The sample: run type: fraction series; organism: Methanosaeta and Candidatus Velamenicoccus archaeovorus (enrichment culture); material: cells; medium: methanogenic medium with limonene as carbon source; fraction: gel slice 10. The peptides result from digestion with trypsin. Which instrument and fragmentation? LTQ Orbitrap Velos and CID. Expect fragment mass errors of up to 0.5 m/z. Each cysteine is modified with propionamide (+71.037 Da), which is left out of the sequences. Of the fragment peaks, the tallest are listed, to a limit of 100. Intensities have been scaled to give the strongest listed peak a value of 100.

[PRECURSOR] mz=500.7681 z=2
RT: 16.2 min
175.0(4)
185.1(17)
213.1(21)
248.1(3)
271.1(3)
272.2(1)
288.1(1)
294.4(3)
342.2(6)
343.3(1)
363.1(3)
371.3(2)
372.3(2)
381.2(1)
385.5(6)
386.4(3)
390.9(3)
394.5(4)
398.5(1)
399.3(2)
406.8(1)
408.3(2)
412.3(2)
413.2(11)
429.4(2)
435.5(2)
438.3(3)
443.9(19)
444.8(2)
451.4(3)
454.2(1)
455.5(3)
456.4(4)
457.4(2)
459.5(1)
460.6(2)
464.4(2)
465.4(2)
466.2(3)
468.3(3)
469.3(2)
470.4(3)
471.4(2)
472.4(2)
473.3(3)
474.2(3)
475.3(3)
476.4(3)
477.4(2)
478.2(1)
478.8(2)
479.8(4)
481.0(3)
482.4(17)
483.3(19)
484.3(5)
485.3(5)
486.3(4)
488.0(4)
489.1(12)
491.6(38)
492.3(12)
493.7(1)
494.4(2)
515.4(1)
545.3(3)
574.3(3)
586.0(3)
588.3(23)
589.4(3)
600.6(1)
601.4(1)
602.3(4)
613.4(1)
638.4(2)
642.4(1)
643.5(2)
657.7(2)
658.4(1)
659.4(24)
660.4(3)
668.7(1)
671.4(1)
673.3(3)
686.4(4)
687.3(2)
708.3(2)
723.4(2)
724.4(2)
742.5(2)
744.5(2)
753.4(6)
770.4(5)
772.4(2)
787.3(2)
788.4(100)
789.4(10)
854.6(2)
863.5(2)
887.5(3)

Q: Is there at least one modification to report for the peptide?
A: No.

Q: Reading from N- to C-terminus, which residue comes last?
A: Lysine (K)

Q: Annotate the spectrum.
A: 185.1 = a_2; 213.1 = b_2; 248.1 = y_2; 342.2 = b_3; 413.2 = b_4; 473.3 = y_4-H2O; 482.4 = a_5; 491.6 = precursor-H2O^2; 588.3 = y_5; 589.4 = y_5 isotope; 659.4 = y_6; 660.4 = y_6 isotope; 753.4 = b_7; 770.4 = y_7-H2O; 788.4 = y_7; 789.4 = y_7 isotope; 887.5 = y_8

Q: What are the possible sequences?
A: LVEAPQDTK
Match probability: 0.99

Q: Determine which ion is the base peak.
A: Peak m/z 788.4 -> y_7: the last 7 residues (EAPQDTK), charge 1+.

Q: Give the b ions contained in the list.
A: b2, b3, b4 and b7.

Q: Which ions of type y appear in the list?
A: y2, y5, y6, y7 and y8.